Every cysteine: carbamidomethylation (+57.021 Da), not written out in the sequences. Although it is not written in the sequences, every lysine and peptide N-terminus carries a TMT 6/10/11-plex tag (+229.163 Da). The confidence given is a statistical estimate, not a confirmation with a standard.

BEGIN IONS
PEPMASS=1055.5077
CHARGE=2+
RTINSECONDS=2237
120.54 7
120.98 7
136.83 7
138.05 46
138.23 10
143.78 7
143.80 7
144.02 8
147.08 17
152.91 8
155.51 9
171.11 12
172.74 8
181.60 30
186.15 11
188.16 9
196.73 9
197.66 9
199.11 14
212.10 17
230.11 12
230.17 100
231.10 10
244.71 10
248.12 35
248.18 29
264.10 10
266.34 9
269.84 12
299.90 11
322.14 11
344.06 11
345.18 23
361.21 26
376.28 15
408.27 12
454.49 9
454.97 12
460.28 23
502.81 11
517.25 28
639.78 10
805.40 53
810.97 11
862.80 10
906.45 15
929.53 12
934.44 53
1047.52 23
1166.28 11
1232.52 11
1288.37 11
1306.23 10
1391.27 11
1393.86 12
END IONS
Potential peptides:
#1 MVTEDEITQTESTAPTQ [99%]
Calculated mass: 2108.9986 Da; Precursor mass error: +1.0 ppm; Intensity explained: 42%; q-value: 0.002; From protein: Large ribosomal subunit protein mL39 (Mrpl39, A6JL56); Residues: 320-336; Organism: Rattus norvegicus; Measured neutral mass: 2109.001 Da
Fragment matches: cleaved tag at 230.17; b(6) at 934.44; b(5) at 805.40; y(2) at 248.12; b(1) at 361.21; b(2) at 460.28; y(3) at 345.18; b(7) at 1047.52; y(1) at 147.08; a(6) at 906.45; y(2)-H2O at 230.11; y(2)-NH3 at 231.10

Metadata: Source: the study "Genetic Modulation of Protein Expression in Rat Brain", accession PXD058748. Sampled organism(s): Rattus norvegicus. The sample: material: whole brain. Cleavage enzyme: trypsin. Acquired on Orbitrap Fusion with HCD.